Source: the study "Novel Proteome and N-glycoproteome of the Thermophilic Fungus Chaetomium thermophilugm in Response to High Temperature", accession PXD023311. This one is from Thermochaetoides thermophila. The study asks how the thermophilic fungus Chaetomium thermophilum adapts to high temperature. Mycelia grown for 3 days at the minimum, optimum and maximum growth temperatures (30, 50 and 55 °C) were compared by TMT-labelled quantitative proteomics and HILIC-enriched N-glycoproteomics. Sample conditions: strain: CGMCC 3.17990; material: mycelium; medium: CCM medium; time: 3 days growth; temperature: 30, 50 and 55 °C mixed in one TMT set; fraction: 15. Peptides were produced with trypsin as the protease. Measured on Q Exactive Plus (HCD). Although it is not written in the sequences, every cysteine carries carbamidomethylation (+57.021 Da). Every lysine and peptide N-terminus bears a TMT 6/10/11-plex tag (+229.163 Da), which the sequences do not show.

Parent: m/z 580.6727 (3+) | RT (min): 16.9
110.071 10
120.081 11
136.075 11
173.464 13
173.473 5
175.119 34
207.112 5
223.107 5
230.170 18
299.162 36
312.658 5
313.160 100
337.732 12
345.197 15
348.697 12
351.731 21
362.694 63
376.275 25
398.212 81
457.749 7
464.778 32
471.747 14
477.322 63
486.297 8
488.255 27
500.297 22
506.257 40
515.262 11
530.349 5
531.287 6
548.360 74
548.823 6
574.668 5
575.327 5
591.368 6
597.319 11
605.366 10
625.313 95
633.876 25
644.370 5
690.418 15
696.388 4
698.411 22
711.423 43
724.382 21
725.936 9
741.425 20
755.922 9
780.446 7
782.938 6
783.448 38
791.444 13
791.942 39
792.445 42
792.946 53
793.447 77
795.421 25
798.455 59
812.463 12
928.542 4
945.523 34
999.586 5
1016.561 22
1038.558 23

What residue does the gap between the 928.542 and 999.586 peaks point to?
Peak-to-peak difference 71.044; matches alanine (A), residue mass 71.037.

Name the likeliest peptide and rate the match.
DKPEAPLGLADR, 0.99

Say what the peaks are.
{"y1 +R": 175.12, "y5": 531.29, "y6 +L": 644.37, "y7 +P": 741.43, "y8 +A": 812.46, "y10 +PE": 1038.56, "y11++ +K": 698.41, "b1 +D": 345.20, "b2++ +K": 351.73, "b4 +PE": 928.54, "b4++": 464.78, "b5 +A": 999.59, "b5++": 500.30, "b6++ +P": 548.82, "b7++ +L": 605.37, "b8++ +G": 633.88, "b9++ +L": 690.42, "b10++ +A": 725.94, "b11++ +D": 783.45, "prec-H2O+++": 574.67, "tag ion": 230.17}
Likely also present: EEHVAFSYATK/3 at m/z 580.65, with y1 376.28, y2 477.32, b2 488.26, y3 548.36, b3 625.31, y4 711.42, b4 724.38, b5 795.42, y5 798.46, y6 945.52, y7 1016.56